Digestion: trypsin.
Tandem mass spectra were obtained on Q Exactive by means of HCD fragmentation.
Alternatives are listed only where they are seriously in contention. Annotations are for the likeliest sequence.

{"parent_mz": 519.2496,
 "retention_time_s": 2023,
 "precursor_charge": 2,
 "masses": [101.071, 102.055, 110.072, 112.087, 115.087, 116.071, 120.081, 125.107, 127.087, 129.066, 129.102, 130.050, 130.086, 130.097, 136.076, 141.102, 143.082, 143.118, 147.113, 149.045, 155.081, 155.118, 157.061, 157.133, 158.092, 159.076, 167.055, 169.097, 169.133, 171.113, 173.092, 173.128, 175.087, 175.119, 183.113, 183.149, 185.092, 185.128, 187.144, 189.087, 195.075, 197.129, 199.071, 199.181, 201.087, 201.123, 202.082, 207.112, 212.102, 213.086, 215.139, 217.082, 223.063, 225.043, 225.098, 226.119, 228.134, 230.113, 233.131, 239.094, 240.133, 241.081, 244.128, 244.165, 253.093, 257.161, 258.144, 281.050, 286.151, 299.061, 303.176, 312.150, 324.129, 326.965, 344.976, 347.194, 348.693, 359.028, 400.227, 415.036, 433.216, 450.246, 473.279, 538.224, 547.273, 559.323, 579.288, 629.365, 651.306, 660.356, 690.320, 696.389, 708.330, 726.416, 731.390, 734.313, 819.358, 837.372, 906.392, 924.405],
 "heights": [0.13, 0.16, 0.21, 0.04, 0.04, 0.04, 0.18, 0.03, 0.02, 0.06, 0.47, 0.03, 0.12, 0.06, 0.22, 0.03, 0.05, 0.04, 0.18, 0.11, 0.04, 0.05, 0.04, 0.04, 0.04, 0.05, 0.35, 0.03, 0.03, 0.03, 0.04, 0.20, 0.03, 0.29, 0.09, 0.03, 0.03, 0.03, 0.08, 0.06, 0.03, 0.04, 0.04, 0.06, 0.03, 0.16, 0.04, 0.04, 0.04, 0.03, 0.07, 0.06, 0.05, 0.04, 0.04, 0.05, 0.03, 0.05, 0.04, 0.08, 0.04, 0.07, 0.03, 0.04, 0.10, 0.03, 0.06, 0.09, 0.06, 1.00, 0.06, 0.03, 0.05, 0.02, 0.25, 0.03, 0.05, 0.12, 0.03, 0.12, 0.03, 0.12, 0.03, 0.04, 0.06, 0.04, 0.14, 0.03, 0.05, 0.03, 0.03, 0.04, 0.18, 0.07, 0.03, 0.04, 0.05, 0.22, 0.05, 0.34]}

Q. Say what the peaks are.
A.
- y1 +R, 175.119
- y2 +Q, 303.176
- y3 +F, 450.246
- y4 +E, 579.288
- y5 +E, 708.330
- y6 +E, 837.372
- y7 +S, 924.405
- b2 +LS, 201.123
- y1-NH3, 158.092
- y2-NH3, 286.151
- y3-NH3, 433.216
- y5-H2O, 690.320
- y6-H2O, 819.358
- y7-H2O, 906.392
- b2-H2O, 183.113
- a2, 173.128
- imm Q, 101.071
- imm E, 102.055
- imm R-NH3, 112.087
- imm F, 120.081

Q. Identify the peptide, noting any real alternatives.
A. LSEEEFQR
Reliability: high, 99%

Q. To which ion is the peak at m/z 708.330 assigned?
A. That's y5 at m/z 708.330, in other words the last 5 residues (EEFQR), charge 1+.

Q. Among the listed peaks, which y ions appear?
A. y1, y2, y3, y4, y5, y6 and y7.

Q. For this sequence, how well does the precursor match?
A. Error in ppm: +2.0 (calculated m/z 519.2485).